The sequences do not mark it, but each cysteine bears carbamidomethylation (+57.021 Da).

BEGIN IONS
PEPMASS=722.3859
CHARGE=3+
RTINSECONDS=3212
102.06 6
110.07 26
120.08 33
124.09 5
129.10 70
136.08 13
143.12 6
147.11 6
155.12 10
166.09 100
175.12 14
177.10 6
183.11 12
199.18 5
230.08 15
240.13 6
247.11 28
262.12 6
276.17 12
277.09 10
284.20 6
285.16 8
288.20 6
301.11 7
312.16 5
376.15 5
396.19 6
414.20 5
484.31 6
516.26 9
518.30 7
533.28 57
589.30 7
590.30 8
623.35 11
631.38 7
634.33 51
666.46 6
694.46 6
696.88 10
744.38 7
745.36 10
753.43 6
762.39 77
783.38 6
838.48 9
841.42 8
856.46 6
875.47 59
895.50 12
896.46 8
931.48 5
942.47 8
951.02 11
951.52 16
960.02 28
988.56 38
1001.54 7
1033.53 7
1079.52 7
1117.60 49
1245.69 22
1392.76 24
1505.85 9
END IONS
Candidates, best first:
* VM(+15.99)ENGLLFKELLQTPNFR (prob. 99%)
Modified residues: oxidation on M2 | Molecular formula: C98H157N25O28S | Mass error: +0.4 ppm | Bond coverage: 14 of 17 | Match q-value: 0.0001 | Protein match: Glycerol-3-phosphate dehydrogenase 1-like protein (GPD1L, Q8N335) | Protein positions: 172-189 | Taxon: Homo sapiens
Matched peaks:
* 102.06 = immonium E
* 120.08 = immonium F
* 175.12 = y1
* 183.11 = b2-CH4SO
* 247.11 = b2
* 262.12 = internal NF
* 276.17 = internal FK
* 277.09 = internal M(+15.99)E
* 284.20 = internal GLL
* 285.16 = internal NGL
* 301.11 = internal ENG
* 312.16 = b3-CH4SO
* 376.15 = b3
* 414.20 = internal ENGL
* 484.31 = internal KELL
* 516.26 = y4-NH3
* 518.30 = internal LFKE
* 533.28 = y4
* 589.30 = b10²⁺
* 623.35 = y10²⁺
* 634.33 = y5
* 696.88 = y11²⁺
* 744.38 = y6-H2O
* 745.36 = y6-NH3
* 753.43 = y12²⁺
* 762.39 = y6
* 838.48 = y14²⁺
* 856.46 = b15-H2O²⁺
* 875.47 = y7
* 895.50 = y15²⁺
* 951.02 = y16-H2O²⁺
* 951.52 = y16-NH3²⁺
* 960.02 = y16²⁺
* 988.56 = y8
* 1001.54 = y17-CH4SO²⁺
* 1033.53 = y17²⁺
* 1117.60 = y9
* 1245.69 = y10
* 1392.76 = y11
* 1505.85 = y12

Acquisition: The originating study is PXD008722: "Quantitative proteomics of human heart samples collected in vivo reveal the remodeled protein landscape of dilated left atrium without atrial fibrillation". The specimen is from Homo sapiens. Sample conditions: material: right atrium biopsy; clinical group: mitral valve regurgitation; fraction: 6. The proteins were cleaved with trypsin. The measurements used Q Exactive as the mass spectrometer and HCD for fragmentation.